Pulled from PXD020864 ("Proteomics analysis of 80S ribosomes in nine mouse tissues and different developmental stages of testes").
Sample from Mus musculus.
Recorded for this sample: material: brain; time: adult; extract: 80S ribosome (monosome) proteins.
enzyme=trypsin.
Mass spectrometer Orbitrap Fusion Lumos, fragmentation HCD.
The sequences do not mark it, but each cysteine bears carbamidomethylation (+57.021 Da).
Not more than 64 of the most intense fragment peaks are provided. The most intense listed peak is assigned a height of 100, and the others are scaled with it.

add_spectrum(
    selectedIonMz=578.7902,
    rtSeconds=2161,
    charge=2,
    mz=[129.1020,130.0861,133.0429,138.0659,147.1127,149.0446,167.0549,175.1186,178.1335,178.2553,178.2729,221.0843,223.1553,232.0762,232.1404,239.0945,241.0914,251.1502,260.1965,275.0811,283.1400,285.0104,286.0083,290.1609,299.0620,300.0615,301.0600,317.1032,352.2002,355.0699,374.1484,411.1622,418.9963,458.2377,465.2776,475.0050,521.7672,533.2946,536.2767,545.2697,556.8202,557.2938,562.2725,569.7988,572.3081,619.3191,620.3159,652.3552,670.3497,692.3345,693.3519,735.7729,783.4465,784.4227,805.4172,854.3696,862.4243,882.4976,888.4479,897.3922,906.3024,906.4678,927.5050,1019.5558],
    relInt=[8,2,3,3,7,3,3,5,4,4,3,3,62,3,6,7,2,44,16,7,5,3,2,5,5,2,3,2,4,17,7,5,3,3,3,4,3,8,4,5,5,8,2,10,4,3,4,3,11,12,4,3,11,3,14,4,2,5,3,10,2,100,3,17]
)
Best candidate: (carb)-ACVIHGTDLK (confidence 90%)
Modifications: carbamylation on the N-terminus
Precursor mass error: -4.1 ppm
Bonds covered: 7 of 9
Organism: Mus musculus
Measured neutral mass: 1155.566 Da
Labelled peaks: y1-H2O = 129.10 | y1-NH3 = 130.09 | imm C(cam) = 133.04 | y1 = 147.11 | y2 = 260.20 | b2 = 275.08 | b3 = 374.15 | y9++ = 521.77 | y5 = 533.29 | y6 = 670.35 | y7 = 783.45 | y8 = 882.50 | b8 = 897.39